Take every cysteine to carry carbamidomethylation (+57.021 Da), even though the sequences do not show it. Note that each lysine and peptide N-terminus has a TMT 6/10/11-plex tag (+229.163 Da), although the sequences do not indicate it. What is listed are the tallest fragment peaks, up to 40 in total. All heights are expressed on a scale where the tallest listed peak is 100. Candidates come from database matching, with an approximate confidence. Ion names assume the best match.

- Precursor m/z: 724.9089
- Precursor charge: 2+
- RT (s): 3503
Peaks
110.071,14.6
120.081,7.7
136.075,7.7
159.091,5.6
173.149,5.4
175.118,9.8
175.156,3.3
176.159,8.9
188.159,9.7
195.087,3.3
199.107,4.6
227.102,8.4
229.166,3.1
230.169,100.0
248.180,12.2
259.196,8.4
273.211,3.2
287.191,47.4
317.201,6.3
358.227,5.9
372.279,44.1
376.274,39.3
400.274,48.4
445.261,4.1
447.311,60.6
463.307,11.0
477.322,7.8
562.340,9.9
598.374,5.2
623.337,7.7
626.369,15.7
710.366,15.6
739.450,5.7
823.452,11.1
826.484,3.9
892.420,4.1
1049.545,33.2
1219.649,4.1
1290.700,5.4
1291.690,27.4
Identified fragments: [(376.27, "y1+"), (463.31, "y2+"), (623.34, "y3+"), (710.37, "y4+"), (823.45, "y5+"), (1049.55, "y7+"), (287.19, "b1+"), (400.27, "b2+"), (626.37, "b4+"), (739.45, "b5+"), (826.48, "b6+"), (259.20, "a1+"), (372.28, "a2+"), (598.37, "a4+"), (199.11, "PE-CO internal"), (227.10, "PE internal"), (230.17, "tag ion")]
Call: GLPELSCSK 99%
Modifications: only the fixed ones
Calculated mass: 1447.8110 Da
Precursor error: -5.4 ppm
Intensity explained: 64%
Observed mass: 1447.803 Da
Termini: one end was not made by the enzyme

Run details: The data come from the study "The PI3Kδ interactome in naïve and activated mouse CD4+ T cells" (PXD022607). This sample is of Mus musculus origin. Experimental condition: material: CD4+ T cell blasts; extract: streptavidin affinity purification; mixed: p110δ-AviTag vs control pull-down, unstimulated vs TCR-stimulated. Proteolysis: trypsin. The instrument was Q Exactive Plus, and the fragmentation method was HCD.